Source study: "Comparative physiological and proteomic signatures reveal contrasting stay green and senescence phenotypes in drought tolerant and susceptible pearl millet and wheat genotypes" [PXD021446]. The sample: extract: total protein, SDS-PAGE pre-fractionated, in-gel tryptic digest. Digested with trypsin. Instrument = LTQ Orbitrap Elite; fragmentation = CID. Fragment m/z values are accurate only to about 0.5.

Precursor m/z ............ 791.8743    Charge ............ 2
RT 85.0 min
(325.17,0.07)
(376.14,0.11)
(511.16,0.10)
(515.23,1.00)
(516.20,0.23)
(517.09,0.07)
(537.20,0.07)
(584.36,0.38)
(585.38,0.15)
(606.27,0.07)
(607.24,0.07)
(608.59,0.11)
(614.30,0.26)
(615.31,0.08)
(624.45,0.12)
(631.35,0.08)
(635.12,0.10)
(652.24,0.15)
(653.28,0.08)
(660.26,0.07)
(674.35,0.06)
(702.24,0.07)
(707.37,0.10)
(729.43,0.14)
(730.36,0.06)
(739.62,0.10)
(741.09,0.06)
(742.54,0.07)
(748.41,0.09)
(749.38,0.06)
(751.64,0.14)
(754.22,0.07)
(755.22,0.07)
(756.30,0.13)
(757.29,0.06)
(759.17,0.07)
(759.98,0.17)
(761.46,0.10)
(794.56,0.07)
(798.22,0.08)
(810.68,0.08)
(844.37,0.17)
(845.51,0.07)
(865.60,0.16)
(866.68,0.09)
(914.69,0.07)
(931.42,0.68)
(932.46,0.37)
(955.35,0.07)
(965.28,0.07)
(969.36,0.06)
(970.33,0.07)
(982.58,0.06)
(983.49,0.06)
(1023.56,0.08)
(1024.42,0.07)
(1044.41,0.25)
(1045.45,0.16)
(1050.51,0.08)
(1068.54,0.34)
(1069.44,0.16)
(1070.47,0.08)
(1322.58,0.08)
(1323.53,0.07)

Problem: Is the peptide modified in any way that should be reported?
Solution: No reportable modification.

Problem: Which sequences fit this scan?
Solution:
1. LFDYISDDVPNER (very strong, 99%)

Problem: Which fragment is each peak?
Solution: y_4 = 515.23; y_5 = 614.30; y_6 = 729.43; y_7 = 844.37; y_8 = 931.42; y_9 = 1044.41; y_11 = 1322.58; b_3 = 376.14; b_5 = 652.24; b_8 = 969.36; b_9 = 1068.54; b_9-18 = 1050.51; a_4 = 511.16; y_4 iso1 = 516.20; y_5 iso1 = 615.31; b_5 iso1 = 653.28; y_6 iso1 = 730.36; y_7 iso1 = 845.51; y_8 iso1 = 932.46; y_9 iso1 = 1045.45; b_9 iso1 = 1069.44; y_11 iso1 = 1323.53

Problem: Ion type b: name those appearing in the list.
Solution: b3, b5, b8 and b9.

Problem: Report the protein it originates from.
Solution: DNA-directed RNA polymerases I and III subunit RPAC1 (CFC21_012099, A0A9R1DPN6, Triticum aestivum), residues 129 to 141; it is shared, with other genes numbering 2.

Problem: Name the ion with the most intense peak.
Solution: That's y_4 at m/z 515.23, in other words the last 4 residues (PNER), charge 1+.

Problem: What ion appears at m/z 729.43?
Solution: m/z 729.43 corresponds to y_6, i.e. the last 6 residues (DVPNER), charge 1+.